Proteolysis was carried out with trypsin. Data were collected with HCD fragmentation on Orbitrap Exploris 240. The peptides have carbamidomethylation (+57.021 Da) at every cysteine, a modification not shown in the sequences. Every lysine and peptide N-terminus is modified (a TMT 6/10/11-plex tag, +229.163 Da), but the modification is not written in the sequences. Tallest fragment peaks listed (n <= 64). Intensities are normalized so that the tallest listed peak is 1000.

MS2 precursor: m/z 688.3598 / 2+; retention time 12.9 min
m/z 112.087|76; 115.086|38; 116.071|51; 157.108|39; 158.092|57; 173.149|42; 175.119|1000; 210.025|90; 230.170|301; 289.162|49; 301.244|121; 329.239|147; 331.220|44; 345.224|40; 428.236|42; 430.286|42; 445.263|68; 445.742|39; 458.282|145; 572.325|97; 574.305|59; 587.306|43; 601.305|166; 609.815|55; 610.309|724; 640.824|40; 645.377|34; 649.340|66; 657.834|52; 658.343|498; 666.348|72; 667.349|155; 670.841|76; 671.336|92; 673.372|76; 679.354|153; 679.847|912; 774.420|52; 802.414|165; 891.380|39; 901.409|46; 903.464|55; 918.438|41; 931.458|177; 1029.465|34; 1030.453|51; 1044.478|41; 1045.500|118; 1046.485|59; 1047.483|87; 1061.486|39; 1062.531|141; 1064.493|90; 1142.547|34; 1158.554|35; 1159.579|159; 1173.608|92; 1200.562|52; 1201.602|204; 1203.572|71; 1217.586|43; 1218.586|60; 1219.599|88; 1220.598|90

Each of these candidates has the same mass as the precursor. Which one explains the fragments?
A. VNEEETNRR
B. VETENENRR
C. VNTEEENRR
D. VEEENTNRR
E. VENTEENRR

E

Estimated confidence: secure
Identified fragments: {"175.119": "y1 +R", "331.220": "y2 +R", "445.263": "y3 +N", "574.305": "y4 +E", "918.438": "y7 +NTE", "1047.483": "y8 +E", "329.239": "b1 +V", "458.282": "b2 +E", "572.325": "b3 +N", "673.372": "b4 +T", "802.414": "b5 +E", "931.458": "b6 +E", "1045.500": "b7 +N", "1201.602": "b8 +R", "601.305": "b8^2", "157.108": "y1-H2O", "158.092": "y1-NH3", "428.236": "y3-NH3", "901.409": "y7-NH3", "1029.465": "y8-H2O", "1030.453": "y8-NH3", "301.244": "a1", "430.286": "a2", "645.377": "a4", "774.420": "a5", "903.464": "a6", "1173.608": "a8", "679.354": "precursor-H2O^2", "679.847": "precursor-NH3^2", "112.087": "R-NH3 immonium", "230.170": "intact tag"}